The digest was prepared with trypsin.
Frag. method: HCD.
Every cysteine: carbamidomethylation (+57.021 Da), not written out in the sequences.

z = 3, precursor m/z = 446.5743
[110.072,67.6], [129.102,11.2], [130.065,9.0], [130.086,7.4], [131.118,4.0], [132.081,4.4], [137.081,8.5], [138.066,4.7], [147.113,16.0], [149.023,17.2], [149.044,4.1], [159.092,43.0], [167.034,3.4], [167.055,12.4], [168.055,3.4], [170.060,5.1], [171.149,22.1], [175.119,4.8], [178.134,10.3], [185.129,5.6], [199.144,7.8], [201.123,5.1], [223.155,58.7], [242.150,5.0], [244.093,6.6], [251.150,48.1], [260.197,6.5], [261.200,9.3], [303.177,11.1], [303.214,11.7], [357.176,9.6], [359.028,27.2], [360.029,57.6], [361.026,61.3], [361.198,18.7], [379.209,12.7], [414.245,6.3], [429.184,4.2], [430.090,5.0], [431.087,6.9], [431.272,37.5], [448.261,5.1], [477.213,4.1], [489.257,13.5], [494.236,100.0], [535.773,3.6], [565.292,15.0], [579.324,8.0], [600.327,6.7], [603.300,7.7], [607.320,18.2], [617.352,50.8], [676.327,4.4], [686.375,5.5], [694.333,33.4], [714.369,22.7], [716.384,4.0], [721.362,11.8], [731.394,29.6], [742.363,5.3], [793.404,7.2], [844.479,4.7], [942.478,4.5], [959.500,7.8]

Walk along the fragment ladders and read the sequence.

Precursor m/z 446.5743, charge 3+, neutral mass 1336.701 Da.

For the y series, read from the C-terminus and start from water plus a proton (19.018):
y1 147.113: +128.095 = K
y2 303.214: +156.101 = R
y3 431.272: +128.058 = Q
y4 617.352: +186.080 = W
y5 731.394: +114.042 = N
y6 844.479: +113.085 = L/I
y7 959.500: +115.021 = D
Remaining mass between the last y ion and MH+: 378.21 = residues not identified by this step

b series, N-terminal end first, starting from the mass of a proton (1.007):
b2 251.150: +250.143 = perhaps H + L/I (order unknown)
b3 379.209: +128.059 = Q
b4 494.236: +115.027 = D
b5 607.320: +113.084 = L/I
b6 721.362: +114.042 = N

Result: <gap 250.143>QDLNWQRK, incomplete where a mass is shown. L is written for L/I.

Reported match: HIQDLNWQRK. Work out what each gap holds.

HI accounts for the 250.143 gap (calc. 250.143).
Calculated mass 1336.700 Da; observed 1336.701 Da.

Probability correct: 0.99
Peak annotations: imm H at 110.07; y1-H2O at 129.10; y1-NH3 at 130.09; y1 at 147.11; imm W at 159.09; a2 at 223.16; int(IQ) at 242.15; int(QD) at 244.09; b2 at 251.15; y2 at 303.21; int(IQD) at 357.18; b3-H2O at 361.20; b3 at 379.21; y3-NH3 at 414.25; y3 at 431.27; b4-NH3 at 477.21; b4 at 494.24; y8-NH3++ at 535.77; a5 at 579.32; y4-NH3 at 600.33; b5 at 607.32; y4 at 617.35; y5-NH3 at 714.37; b6 at 721.36; y5 at 731.39; y6 at 844.48; y7-NH3 at 942.48; y7 at 959.50